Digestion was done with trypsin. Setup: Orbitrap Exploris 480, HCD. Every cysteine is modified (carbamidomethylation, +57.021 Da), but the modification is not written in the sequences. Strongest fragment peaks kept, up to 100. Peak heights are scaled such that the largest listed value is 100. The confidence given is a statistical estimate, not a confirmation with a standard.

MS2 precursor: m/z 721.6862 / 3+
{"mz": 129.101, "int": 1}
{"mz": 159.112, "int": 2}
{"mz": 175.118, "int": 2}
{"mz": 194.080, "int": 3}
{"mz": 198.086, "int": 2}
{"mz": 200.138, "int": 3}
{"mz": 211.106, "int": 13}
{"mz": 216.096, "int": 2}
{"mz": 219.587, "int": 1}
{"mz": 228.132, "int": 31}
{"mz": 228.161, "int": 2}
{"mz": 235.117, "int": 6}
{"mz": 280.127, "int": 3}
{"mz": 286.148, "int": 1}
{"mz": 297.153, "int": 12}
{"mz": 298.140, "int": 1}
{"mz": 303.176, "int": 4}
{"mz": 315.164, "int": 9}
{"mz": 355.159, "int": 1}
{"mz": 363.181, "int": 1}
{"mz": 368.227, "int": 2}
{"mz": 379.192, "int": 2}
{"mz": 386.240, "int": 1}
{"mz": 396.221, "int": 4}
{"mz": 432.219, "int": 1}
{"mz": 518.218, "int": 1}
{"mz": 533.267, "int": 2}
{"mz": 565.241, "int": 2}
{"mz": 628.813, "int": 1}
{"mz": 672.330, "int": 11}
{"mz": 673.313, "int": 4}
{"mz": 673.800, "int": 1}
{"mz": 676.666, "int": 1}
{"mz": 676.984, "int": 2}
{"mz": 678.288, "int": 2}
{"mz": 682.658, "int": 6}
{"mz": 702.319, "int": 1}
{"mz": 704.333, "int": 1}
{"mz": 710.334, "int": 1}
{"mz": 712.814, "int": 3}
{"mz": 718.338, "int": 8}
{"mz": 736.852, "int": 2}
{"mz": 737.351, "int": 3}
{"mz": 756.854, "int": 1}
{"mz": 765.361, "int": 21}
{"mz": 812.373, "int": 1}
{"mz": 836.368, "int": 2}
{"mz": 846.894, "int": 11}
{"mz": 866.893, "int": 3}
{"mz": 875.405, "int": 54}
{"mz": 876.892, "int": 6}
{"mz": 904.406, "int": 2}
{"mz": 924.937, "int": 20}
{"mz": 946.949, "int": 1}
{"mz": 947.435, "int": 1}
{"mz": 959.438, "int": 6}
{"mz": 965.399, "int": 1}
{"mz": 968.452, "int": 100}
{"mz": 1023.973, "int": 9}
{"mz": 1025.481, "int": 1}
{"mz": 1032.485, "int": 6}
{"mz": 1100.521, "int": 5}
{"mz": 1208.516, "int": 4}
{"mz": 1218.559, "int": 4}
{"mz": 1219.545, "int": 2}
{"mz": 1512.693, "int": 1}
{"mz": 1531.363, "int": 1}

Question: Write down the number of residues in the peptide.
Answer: The peptide has 21 residues.

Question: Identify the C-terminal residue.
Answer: Residue: arginine (R).

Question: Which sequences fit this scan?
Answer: VQSVGYGESRPVADNATEAGR
Confidence: 99%

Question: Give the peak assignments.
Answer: {"175.118": "y1", "303.176": "y3", "432.219": "y4", "533.267": "y5", "718.338": "y7", "904.406": "y9", "1100.521": "y11", "628.813": "y12++", "672.330": "y13++", "736.852": "y14++", "765.361": "y15++", "846.894": "y16++", "875.405": "y17++", "924.937": "y18++", "968.452": "y19++", "1032.485": "y20++", "228.132": "b2", "315.164": "b3", "286.148": "y3-NH3", "1512.693": "y15-NH3", "756.854": "y15-NH3++", "866.893": "y17-NH3++", "959.438": "y19-H2O++", "1023.973": "y20-NH3++", "211.106": "b2-NH3", "297.153": "b3-H2O", "298.140": "b3-NH3", "396.221": "b4-H2O", "200.138": "a2", "198.086": "int QS-H2O", "216.096": "int QS", "737.351": "y14++ isotope"}

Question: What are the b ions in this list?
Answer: b2 and b3.

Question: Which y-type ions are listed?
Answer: y1, y3, y4, y5, y7, y9, y11, y12, y13, y14, y15, y16, y17, y18, y19 and y20.

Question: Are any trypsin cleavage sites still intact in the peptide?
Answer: Missed cleavages: none.

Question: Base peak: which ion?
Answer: At m/z 968.452: y19++, corresponding to the last 19 residues (SVGYGESRPVADNATEAGR), charge 2+.